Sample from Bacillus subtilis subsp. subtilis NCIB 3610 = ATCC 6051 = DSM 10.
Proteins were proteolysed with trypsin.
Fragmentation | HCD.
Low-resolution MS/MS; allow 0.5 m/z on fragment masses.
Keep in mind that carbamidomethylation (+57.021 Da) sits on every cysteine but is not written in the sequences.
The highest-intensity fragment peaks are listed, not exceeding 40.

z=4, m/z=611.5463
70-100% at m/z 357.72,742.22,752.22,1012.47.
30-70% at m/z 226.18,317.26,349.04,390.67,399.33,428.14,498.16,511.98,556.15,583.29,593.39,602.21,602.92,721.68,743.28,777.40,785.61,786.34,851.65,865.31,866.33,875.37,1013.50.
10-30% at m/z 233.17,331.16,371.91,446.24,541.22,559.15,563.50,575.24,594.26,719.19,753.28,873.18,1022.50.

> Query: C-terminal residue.
Lysine, symbol K.

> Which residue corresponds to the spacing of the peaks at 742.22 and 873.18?
Delta = 130.96; match: methionine (M) (residue mass 131.04).

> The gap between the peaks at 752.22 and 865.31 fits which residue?
The difference is 113.09, which corresponds to leucine or isoleucine (L/I), residue mass 113.08.

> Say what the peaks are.
- b6, 742.22
- y8, 1012.47
- y6, 752.22
- b5, 556.15
- y12++, 721.68
- y13++, 786.34
- y7, 865.31
- y8 M+1, 1013.50
- y14++, 851.65
- b6 M+1, 743.28
- b2, 226.18
- b10++, 602.92
- y7 M+1, 866.33
- y6 M+1, 753.28
- b7, 873.18
- b6++, 371.91
- y9++, 563.50
- b9++, 559.15

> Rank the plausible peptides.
{"KPSQDWMEDSNIFISDQFKK": "99%"}

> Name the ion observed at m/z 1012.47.
The annotation at m/z 1012.47 is y8, which stands for the last 8 residues (FISDQFKK), charge 1+.